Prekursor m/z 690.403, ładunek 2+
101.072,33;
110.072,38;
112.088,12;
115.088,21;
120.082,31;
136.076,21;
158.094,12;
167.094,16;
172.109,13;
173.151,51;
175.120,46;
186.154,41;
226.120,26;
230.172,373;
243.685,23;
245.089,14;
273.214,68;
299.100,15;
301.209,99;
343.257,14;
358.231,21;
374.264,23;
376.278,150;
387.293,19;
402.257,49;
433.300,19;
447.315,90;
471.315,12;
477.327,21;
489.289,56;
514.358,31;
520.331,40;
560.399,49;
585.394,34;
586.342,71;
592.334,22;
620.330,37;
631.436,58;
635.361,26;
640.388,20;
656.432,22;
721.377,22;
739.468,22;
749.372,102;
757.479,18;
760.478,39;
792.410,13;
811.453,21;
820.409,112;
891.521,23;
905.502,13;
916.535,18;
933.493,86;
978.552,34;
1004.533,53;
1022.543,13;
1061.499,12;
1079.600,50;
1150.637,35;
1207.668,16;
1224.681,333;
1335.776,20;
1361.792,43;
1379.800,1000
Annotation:
  376.278 y(1) +K[+229.1629]
  447.315 y(2) +A
  560.399 y(3) +L
  631.436 y(4) +A
  760.478 y(5) +E
  891.521 y(6) +M
  978.552 y(7) +S
  1079.600 y(8) +T
  301.209 b(1) +[+229.1629]-A
  402.257 b(2) +T
  489.289 b(3) +S
  620.330 b(4) +M
  749.372 b(5) +E
  820.409 b(6) +A
  933.493 b(7) +L
  1004.533 b(8) +A
  273.214 a(1)
  374.264 a(2)
  592.334 a(4)
  721.377 a(5)
  792.410 a(6)
  905.502 a(7)
  1379.800 precursor
  230.172 intact tag
Possible identities:
  [+229.1629]-ATSMEALAK[+229.1629]: 99%
PTMs: a TMT 6/10/11-plex tag on the N-terminus and a TMT 6/10/11-plex tag on K9; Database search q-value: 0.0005; Species: Cupriavidus necator; Measured neutral mass: 1378.791 Da; Residues the ladder does not order: none

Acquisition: This one is from Cupriavidus necator H16. Recorded for this sample: strain: H16; material: cells. The digest was prepared with trypsin. Instrument of acquisition: Q Exactive. Note that fragments of known charge are reported as if singly charged.